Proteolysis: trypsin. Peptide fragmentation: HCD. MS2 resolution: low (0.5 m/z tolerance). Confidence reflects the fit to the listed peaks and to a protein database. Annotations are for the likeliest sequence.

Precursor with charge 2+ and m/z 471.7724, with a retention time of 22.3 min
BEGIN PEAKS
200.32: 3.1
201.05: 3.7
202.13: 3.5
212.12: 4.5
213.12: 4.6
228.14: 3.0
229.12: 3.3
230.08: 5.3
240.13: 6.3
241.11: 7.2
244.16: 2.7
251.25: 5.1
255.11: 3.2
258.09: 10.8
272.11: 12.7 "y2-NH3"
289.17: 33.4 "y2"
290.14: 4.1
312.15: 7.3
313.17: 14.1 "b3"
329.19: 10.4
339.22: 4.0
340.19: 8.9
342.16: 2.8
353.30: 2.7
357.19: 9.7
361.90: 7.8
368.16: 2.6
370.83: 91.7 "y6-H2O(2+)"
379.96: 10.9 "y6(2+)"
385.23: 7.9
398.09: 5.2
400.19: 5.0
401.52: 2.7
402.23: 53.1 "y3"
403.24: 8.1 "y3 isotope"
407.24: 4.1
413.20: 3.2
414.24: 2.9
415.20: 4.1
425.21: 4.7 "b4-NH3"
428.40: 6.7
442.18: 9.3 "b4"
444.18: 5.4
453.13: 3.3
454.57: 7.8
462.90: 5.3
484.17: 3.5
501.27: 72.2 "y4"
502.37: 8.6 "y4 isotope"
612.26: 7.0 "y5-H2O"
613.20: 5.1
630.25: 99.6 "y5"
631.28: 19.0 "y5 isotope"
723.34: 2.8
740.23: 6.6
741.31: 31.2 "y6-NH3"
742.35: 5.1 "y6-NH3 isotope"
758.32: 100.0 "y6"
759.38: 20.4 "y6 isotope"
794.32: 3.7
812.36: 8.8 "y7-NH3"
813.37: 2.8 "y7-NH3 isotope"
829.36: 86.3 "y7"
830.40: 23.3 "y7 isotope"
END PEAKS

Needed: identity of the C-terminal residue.
It is arginine (R).

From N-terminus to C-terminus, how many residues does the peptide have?
Residues: 8.

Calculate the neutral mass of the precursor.
A neutral mass of 941.530 Da follows from (m/z − 1.00728) × 2.

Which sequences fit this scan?
IAQEVINR, 0.99

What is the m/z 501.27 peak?
The signal at m/z 501.27 is annotated y4: the last 4 residues (VINR), charge 1+.